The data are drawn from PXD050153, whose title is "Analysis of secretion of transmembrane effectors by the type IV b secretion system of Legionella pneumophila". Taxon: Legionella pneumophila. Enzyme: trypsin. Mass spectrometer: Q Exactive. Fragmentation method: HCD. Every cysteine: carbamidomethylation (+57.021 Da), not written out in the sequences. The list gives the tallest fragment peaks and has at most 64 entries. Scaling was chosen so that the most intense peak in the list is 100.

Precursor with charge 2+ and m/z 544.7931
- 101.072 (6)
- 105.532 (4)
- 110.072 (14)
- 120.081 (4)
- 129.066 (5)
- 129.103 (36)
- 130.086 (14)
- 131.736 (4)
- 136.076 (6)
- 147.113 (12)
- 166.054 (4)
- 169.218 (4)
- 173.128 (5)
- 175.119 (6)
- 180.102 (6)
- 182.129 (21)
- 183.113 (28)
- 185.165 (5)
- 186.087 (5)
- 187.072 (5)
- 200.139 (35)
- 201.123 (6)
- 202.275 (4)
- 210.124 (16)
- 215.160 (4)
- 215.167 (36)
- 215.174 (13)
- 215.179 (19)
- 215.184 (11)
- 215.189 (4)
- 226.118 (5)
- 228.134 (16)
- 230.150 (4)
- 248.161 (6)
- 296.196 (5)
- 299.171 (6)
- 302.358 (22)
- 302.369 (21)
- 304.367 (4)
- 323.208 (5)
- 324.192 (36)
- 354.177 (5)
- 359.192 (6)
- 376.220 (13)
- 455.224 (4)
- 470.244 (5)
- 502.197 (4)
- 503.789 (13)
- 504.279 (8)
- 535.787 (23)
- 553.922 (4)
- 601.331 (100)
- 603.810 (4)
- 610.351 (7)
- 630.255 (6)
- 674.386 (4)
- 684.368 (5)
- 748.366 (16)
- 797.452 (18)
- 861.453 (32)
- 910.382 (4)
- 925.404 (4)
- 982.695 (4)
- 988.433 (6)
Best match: QVLM[Oxidation]PQQTK
How sure: confident
Modified residues: oxidation on M4
Monoisotopic mass: 1087.5696 Da
Mass error: +1.9 ppm
Backbone bonds with an ion: 7 of 8
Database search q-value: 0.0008
Residues the ladder does not order: Q1-V2
Marked peaks: 101.07 is a1 | 129.10 is y1-H2O | 130.09 is y1-NH3 | 147.11 is y1 | 200.14 is a2 | 210.12 is b2-H2O | 226.12 is internal PQ | 228.13 is b2 | 230.15 is y2-H2O | 248.16 is y2 | 323.21 is b3-H2O | 324.19 is b3-NH3 | 354.18 is internal PQQ | 359.19 is y3-NH3 | 376.22 is y3 | 455.22 is internal PQQT | 470.24 is b4-H2O | 504.28 is y4 | 535.79 is precursor-H2O 2+ | 601.33 is y5 | 684.37 is y6-CH4SO | 748.37 is y6 | 797.45 is y7-CH4SO | 861.45 is y7